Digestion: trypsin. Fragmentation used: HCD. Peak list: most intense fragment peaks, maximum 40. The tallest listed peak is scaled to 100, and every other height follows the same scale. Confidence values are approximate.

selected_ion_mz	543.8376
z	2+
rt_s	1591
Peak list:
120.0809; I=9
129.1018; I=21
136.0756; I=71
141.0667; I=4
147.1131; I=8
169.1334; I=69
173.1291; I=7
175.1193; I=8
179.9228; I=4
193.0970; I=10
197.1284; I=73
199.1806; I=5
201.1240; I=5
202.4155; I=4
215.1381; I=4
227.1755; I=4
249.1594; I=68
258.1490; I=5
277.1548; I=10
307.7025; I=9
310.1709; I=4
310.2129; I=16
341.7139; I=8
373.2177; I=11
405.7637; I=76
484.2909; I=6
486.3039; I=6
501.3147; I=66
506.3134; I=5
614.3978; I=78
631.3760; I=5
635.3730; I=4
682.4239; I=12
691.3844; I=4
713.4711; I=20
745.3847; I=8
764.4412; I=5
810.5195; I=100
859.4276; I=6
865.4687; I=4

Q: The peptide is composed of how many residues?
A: Residues: 9.

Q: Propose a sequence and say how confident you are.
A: YIPVLPTRK
How sure: firm, 99%
Other possibilities: none

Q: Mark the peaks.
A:
129.1018  y1-H2O
136.0756  Imm-Y
147.1131  y1
169.1334  int PV-CO
197.1284  int PV
249.1594  a2
277.1548  b2
307.7025  y5++
310.2129  int IPV
405.7637  y7++
484.2909  y4-NH3
501.3147  y4
614.3978  y5
713.4711  y6
810.5195  y7